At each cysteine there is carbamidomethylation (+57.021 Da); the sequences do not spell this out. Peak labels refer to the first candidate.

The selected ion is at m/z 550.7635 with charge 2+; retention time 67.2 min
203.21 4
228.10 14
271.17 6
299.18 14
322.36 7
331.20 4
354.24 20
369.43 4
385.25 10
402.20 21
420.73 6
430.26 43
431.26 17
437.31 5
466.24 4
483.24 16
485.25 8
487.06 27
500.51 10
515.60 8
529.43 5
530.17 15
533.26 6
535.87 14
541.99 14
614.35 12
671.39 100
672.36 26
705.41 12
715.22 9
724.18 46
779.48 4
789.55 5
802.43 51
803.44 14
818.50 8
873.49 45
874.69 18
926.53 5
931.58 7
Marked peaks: 322.36 (y2 +FR); 485.25 (y3 +Y); 614.35 (y4 +E); 671.39 (y5 +G); 802.43 (y6 +M); 873.49 (y7 +A); 437.31 (y7^2+); 487.06 (y8^2+ +V); 228.10 (b3 +AGV); 299.18 (b4 +A); 430.26 (b5 +M); 779.48 (b8 +GEY); 926.53 (b9 +F); 271.17 (a4); 541.99 (prec-18^2+); 431.26 (b5 M+1); 672.36 (y5 M+1); 803.44 (y6 M+1)
Putative peptide: AGVAMGEYFR 0.99
Modifications: none | Molecular formula: C49H73N13O14S | Calculated mass: 1099.5121 Da | Error: +0.3 ppm | Matched intensity: 62% | Backbone bonds with an ion: 8 of 9 | Organism: Myxococcus xanthus | Precursor neutral mass: 1099.512 Da | Residues whose order the peaks leave open: A1-G2

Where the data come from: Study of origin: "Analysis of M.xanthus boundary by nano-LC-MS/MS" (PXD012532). Origin (species): Myxococcus xanthus DK 1622. Recorded for this sample: strain: DK1622; material: colony cells from interaction zone; medium: CTT agar (1.5%); pairing: wild type with wild type (non-boundary); genotype: wild type. Digestion enzyme: trypsin. The instrument in this experiment was LTQ Orbitrap Velos; ions were fragmented by CID. Fragment tolerance: 0.5 m/z.